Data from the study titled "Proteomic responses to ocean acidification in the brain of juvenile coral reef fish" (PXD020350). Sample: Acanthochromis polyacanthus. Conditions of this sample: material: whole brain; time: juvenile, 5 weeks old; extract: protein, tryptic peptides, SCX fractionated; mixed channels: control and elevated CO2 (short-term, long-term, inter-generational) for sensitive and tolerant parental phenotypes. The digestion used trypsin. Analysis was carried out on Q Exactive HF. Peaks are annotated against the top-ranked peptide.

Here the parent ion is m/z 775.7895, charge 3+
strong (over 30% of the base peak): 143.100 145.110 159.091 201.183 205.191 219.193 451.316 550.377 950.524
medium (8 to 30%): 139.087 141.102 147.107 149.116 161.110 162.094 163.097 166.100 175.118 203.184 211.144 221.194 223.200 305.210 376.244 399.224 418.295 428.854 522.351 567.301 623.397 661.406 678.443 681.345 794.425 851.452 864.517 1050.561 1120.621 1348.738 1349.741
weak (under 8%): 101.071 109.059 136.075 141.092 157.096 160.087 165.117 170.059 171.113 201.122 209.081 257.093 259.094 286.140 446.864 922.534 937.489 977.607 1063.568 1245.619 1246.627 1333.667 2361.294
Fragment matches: y1 = 451.316, y2 = 550.377, y3 = 678.443, y4 = 864.517, y5 = 977.607, b2 = 567.301, b3 = 681.345, b4 = 794.425, b5 = 851.452, b6 = 950.524, b8 = 1120.621, b10 = 1348.738, y3-NH3 = 661.406, int. GLD = 286.140, int. LGLD = 399.224, immonium Q = 101.071, immonium W = 159.091, tag ion = 305.210, b10 13C = 1349.741
Rank 1: (itraq8)-FDNIGVLGLDLWQVK(itraq8)
ID confidence: 0.90
PTMs: an iTRAQ 8-plex tag on the N-terminus and an iTRAQ 8-plex tag on K15 | Formula: C95[13C]14H173N25[15N]2O28 | Theoretical neutral mass: 2324.3354 Da | Precursor mass error: +4.9 ppm | Intensity explained: 38% | Backbone bonds with an ion: 11 of 14 | From protein: Calreticulin (A0A3Q1EEC0) | Residues: 309-323 | Precursor neutral mass: 2324.347 Da | Residues the ladder does not order: F1-D2, L7-G8, L9-D10